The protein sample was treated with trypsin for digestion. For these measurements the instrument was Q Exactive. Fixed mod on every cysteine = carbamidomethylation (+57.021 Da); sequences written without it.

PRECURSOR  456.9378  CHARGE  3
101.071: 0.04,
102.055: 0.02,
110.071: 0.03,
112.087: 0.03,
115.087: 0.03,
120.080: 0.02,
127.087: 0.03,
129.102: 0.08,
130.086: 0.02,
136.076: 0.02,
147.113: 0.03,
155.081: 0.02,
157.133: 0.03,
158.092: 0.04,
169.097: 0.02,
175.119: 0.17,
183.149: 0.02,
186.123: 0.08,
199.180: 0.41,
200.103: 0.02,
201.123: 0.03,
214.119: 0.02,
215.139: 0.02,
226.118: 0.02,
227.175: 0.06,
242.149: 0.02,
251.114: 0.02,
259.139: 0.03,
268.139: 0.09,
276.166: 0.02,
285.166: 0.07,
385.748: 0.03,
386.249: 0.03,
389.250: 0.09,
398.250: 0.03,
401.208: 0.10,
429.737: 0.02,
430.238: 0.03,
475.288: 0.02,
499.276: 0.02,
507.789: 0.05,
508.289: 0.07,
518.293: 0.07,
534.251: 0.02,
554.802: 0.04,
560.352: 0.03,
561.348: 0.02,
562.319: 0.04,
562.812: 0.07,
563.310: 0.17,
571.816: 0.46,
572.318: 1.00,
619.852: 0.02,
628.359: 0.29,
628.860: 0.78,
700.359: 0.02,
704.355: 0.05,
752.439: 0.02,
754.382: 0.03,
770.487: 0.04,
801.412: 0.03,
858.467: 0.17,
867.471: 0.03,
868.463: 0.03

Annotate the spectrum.
571.82 → y10++
199.18 → a2
628.36 → y11++
858.47 → y8
175.12 → y1
389.25 → y3
186.12 → y3-H2O++
285.17 → internal QR
518.29 → y4
562.81 → y10-H2O++
227.18 → b2
507.79 → y9++
101.07 → Imm-Q
158.09 → y1-NH3
259.14 → y2-NH3
127.09 → internal PG-CO
398.25 → internal IQR
112.09 → Imm-R-NH3
276.17 → y2
102.06 → Imm-E
429.74 → y8++
155.08 → internal PG
215.14 → internal LT
619.85 → y11-NH3++
499.28 → y9-NH3++
752.44 → b7
242.15 → internal IQ

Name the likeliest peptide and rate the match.
#1 IIQRPGSVELTR 0.99

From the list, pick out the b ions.
b2 and b7.

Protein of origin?
Protein translocase subunit SecA (secA, A0A9R0NSB5), residues 15 to 26.